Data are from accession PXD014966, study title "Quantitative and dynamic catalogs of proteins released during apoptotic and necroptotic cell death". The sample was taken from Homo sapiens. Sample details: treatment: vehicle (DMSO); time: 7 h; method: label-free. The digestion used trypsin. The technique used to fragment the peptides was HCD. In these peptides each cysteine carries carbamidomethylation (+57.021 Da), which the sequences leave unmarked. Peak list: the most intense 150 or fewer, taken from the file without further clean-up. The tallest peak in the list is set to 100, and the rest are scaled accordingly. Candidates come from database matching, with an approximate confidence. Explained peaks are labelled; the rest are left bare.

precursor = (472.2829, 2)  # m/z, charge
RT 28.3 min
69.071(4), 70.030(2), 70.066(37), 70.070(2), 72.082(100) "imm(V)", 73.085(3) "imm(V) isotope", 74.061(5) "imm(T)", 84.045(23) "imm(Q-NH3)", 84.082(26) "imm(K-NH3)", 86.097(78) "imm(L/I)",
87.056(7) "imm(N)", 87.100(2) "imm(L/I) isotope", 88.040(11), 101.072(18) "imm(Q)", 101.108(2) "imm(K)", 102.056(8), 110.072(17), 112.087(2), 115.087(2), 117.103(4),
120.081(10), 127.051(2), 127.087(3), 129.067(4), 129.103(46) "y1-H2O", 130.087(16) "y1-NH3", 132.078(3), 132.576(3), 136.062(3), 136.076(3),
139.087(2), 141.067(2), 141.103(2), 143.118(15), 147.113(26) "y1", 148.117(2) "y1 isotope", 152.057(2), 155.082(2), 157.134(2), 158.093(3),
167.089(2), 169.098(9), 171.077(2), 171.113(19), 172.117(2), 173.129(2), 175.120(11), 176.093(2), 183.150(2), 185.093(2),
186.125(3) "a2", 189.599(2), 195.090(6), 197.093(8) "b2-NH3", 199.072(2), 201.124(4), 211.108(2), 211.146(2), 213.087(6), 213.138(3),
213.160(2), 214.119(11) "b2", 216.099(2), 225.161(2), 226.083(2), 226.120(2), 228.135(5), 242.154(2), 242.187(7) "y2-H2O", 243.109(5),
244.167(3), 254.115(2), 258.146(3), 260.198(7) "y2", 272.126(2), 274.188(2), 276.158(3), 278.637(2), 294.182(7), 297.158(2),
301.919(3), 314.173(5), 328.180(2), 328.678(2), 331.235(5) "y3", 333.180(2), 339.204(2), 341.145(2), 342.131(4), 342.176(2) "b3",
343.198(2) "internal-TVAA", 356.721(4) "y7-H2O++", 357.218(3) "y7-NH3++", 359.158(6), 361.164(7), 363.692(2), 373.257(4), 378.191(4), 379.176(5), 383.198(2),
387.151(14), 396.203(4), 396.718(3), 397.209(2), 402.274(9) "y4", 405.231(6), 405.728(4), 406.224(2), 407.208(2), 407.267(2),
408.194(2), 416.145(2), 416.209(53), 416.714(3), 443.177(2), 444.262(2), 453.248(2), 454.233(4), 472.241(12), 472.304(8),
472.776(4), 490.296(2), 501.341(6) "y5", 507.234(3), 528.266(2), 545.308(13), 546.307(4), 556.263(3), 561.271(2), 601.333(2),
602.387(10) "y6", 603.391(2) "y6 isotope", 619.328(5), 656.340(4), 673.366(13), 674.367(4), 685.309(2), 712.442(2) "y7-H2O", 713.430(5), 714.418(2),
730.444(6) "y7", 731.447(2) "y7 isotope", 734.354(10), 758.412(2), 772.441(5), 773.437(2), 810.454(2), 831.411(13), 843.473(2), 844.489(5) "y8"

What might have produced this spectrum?
VNQTVAALK (prob. 99%)
Likely interfering peptide: VAVQGDVVR [z=2] - b2 171.113, y1 175.120, y2 274.188, y3 373.257, y5 545.308, y6 673.366, y8 843.473